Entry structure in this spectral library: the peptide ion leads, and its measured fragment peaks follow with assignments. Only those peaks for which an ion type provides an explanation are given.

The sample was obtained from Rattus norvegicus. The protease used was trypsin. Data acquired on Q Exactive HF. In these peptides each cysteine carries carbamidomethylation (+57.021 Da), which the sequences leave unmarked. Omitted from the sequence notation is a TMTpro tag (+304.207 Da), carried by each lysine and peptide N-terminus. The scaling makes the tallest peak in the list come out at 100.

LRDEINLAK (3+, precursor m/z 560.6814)
305.214 11 cleaved tag
345.217 5 b3++
418.298 6 b1
451.320 31 y1
522.357 30 y2
635.441 7 y3
672.400 8 b3-NH3
689.428 4 b3
749.484 10 y4
790.473 9 a4
801.442 19 b4-NH3
818.469 20 b4
862.568 4 y5
914.526 6 b5-NH3
1017.601 4 a6
1028.568 8 b6-NH3
1045.596 43 b6
1130.685 29 a7
1158.679 23 b7
1201.724 17 a8
1229.717 27 b8
1680.029 100 p
Estimated confidence: confident, 99%

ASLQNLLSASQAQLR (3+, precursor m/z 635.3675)
158.092 2 y1-NH3
159.076 2 int. SA
175.119 11 y1
183.113 3 int. SL-H2O
200.103 2 int. QA
201.123 2 int. SL
216.098 3 int. SQ
242.150 2 int. LQ
243.109 8 int. QN
271.176 2 y2-NH3
288.203 3 y2
305.214 3 cleaved tag
348.256 2 a1
376.251 9 b1
416.261 4 y3
445.273 10 b2-H2O
463.283 35 b2
487.298 10 y4
548.371 9 a3
558.357 12 b3-H2O
576.367 47 b3
615.357 8 y5
676.431 4 a4
702.389 28 y6
704.426 56 b4
773.425 28 y7
790.473 6 a5
801.442 6 b5-NH3
818.468 81 b5
842.447 4 y8-H2O
843.433 3 y8-NH3
860.458 100 y8
903.556 2 a6
931.553 21 b6
955.527 7 y9-H2O
973.542 55 y9
1086.627 5 y10
1200.670 6 y11
Estimated confidence: confident, 99%

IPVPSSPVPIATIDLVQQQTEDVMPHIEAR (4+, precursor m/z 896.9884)
167.081 8 int. PS-H2O
169.133 12 int. PV-CO
175.119 4 y1
183.149 17 int. PI-CO
185.092 5 int. PS
197.128 5 int. PV
211.144 9 int. PI
246.156 7 y2
254.113 17 int. PSS-H2O
272.124 4 int. PSS
282.181 10 int. PIA
305.214 4 cleaved tag
375.198 10 y3
383.228 7 int. PIAT
390.303 7 a1
418.298 58 b1
468.245 7 y8-NH3++
478.302 5 int. PVPIA
488.282 5 y4
515.351 10 b2
586.424 9 a3
611.341 15 int. PIATID
614.419 100 b3
625.341 6 y5
722.394 62 y6
780.493 5 b5-H2O
798.503 6 b5
853.434 22 y7
867.525 24 b6-H2O
885.535 19 b6
952.501 15 y8
1067.530 12 y9
1081.657 16 b8
1196.572 11 y10
1297.620 20 y11
1408.655 5 y12-NH3
1425.678 12 y12
1536.715 9 y13-NH3
1553.737 12 y13
1664.772 11 y14-NH3
1681.795 15 y14
1780.864 8 y15
1893.946 5 y16
2008.974 7 y17
2294.141 6 y20
2486.260 7 y22-H2O
2504.281 19 y22
Estimated confidence: confident, 99%

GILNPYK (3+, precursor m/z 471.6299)
136.076 7 imm. Y
228.134 5 int. LN
233.128 20 int. PY-CO
261.123 3 int. PY
305.214 11 cleaved tag
362.236 38 b1
447.325 29 a2
451.320 80 y1
475.319 100 b2
560.409 8 a3
588.404 57 b3
614.383 68 y2
674.452 8 a4
702.447 58 b4
711.436 63 y3
Estimated confidence: confident, 98%